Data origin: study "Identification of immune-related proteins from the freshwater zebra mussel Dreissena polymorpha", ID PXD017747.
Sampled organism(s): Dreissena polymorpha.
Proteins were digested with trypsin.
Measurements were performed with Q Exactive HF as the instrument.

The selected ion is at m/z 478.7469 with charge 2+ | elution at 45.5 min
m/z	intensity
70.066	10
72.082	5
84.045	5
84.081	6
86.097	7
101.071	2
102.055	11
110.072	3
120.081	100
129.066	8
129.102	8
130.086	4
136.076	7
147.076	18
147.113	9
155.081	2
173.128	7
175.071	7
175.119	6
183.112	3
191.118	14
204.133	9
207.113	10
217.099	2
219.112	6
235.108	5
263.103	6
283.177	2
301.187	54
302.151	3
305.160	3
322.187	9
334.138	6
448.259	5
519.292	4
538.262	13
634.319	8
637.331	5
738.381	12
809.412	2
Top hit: FATVSEFR
Confidence in the match: 0.99
Calculated mass: 955.4763 Da
Error: +3.0 ppm
Bonds covered: 6 of 7
Protein match: Transcriptional coactivator p15 (PC4) C-terminal domain-containing protein (DPMN_048374, A0A9D4DBH5)
Species: Dreissena polymorpha
Observed mass: 955.479 Da
Order taken from the database: S5-E6
Peak annotations:
  72.082 V immonium
  84.045 E-H2O immonium
  102.055 E immonium
  120.081 F immonium
  175.119 y1
  191.118 a2
  219.112 b2
  302.151 b3-H2O
  305.160 y2-NH3
  322.187 y2
  538.262 y4
  637.331 y5
  738.381 y6
  809.412 y7